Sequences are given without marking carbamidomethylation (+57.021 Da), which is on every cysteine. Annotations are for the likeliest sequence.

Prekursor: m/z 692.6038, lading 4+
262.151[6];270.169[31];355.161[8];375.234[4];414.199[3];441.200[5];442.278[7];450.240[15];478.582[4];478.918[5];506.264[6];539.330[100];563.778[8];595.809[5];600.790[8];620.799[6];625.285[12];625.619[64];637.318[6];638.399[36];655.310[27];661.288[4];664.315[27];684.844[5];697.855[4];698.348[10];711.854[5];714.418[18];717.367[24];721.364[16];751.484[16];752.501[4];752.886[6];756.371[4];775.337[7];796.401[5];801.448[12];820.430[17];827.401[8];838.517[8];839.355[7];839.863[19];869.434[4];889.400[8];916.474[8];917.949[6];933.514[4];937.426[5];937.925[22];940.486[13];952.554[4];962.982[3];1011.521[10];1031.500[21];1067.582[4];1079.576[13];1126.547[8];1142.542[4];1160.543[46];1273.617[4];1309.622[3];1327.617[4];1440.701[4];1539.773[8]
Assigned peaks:
- 506.264: y4
- 869.434: y7 +SYL
- 1079.576: y9 +PL
- 717.367: y12²⁺ +PEQ
- 478.582: y12³⁺
- 752.886: y13²⁺ +A
- 796.401: y14²⁺ +S
- 917.949: y16²⁺ +DQ
- 721.364: b7
- 820.430: b8 +V
- 933.514: b9 +I
- 595.809: y10-NH3²⁺
- 478.918: y12³⁺ isotope
Putative peptide: LHLGDGQVIDQSAPEQPLSYLHGHR (0.90)
PTMs: none | Calculated mass: 2766.3838 Da | Precursor error: +0.8 ppm | Matched intensity: 14% | Cleavages seen: 9 of 24 | Protein match: Peptidyl-prolyl cis-trans isomerase (slyD, Q1D9P9) | Protein positions: 15-39 | Neutral mass: 2766.386 Da
Further peaks fit a co-eluting peptide: LQDRQDALADNSLVPPVAR [z=3] - y4 442.278, y5 539.330, y6 638.399, y7 751.484, b7 827.401, y8 838.517, b8 940.486, y9 952.554, b9 1011.521, y10 1067.582, b10 1126.547, b12 1327.617, b13 1440.701, b14 1539.773

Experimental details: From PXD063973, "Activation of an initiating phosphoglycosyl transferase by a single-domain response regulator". Biological source: Myxococcus xanthus DK 1622. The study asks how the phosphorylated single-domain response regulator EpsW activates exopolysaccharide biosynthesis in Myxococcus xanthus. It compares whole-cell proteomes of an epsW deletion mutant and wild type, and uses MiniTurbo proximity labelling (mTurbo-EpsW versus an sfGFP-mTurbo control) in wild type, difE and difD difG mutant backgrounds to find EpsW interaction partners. The sample: strain: DK1622 background; material: cells. Protease for the digest: trypsin. Instrument: Orbitrap Exploris 480 (fragmentation by HCD).